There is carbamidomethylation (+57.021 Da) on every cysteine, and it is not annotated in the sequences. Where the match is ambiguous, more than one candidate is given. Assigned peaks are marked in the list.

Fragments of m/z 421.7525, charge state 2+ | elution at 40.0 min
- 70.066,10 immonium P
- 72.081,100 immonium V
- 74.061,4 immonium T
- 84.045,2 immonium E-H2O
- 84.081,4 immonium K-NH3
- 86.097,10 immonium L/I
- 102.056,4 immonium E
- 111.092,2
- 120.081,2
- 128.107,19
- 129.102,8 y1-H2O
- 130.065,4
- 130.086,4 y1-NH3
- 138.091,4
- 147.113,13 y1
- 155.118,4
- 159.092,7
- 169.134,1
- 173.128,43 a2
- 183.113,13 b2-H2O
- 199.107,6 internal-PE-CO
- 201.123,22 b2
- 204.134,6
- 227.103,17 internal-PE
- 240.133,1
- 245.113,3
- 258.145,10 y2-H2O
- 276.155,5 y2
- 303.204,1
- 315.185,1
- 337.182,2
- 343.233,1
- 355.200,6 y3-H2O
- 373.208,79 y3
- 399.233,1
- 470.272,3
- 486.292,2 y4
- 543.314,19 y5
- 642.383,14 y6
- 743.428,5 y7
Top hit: VTVGLPEK - 0.99
PTMs: none | Molecular formula: C38H67N9O12 | Explained intensity: 86% | Backbone bonds with an ion: 7 of 7 | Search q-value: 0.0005 | Measured neutral mass: 841.490 Da

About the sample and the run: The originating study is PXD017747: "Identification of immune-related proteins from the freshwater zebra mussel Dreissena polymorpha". The sample material stems from Dreissena polymorpha. Protease: trypsin. Acquired on Q Exactive HF.